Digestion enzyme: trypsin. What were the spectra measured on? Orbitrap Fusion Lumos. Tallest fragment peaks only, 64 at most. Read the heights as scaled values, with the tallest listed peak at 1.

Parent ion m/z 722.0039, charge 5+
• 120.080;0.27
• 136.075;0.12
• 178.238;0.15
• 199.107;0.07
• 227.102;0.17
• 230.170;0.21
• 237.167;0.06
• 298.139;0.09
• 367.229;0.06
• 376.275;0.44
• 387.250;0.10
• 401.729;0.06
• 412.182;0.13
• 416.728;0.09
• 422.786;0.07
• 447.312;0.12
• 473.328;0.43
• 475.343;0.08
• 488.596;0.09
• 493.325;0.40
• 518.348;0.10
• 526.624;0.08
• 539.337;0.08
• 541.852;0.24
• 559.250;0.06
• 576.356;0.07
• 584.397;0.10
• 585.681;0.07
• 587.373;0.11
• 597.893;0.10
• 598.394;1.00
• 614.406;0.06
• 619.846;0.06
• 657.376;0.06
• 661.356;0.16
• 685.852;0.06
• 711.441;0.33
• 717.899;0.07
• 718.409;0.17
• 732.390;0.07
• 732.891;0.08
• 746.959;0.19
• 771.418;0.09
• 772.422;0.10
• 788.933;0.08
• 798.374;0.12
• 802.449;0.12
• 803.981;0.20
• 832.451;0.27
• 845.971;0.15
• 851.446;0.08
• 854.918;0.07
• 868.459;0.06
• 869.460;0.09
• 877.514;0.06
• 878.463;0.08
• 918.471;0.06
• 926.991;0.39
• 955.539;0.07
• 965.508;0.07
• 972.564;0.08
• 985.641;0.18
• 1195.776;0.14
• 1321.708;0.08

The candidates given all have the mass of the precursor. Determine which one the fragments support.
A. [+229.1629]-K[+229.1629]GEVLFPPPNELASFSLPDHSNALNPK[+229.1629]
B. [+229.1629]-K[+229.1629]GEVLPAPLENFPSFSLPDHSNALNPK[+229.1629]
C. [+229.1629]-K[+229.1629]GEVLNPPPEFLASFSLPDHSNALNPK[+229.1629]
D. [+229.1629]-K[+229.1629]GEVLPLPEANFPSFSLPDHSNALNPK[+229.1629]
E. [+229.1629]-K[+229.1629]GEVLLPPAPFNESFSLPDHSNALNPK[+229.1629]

Option: D; peptide: [+229.1629]-K[+229.1629]GEVLPLPEANFPSFSLPDHSNALNPK[+229.1629]. The counts of b and y ions that match are 12 for A, 17 for B, 12 for C, 20 for D and 14 for E.

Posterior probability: 99%
Fragment ions: 376.275 = y1; 473.328 = y2; 237.167 = y2^2; 587.373 = y3; 972.564 = y7; 1321.708 = y10; 661.356 = y10^2; 717.899 = y11^2; 878.463 = y14^2; 926.991 = y15^2; 387.250 = b3^2; 985.641 = b5; 493.325 = b5^2; 541.852 = b6^2; 1195.776 = b7; 598.394 = b7^2; 711.441 = b9^2; 746.959 = b10^2; 803.981 = b11^2; 877.514 = b12^2; 955.539 = y7-NH3; 869.460 = y14-H2O^2; 918.471 = y15-NH3^2; 199.107 = internal PE-CO; 227.102 = internal PE; 298.139 = internal PEA; 412.182 = internal PEAN; 559.250 = internal PEANF; 120.080 = imm. F; 230.170 = intact tag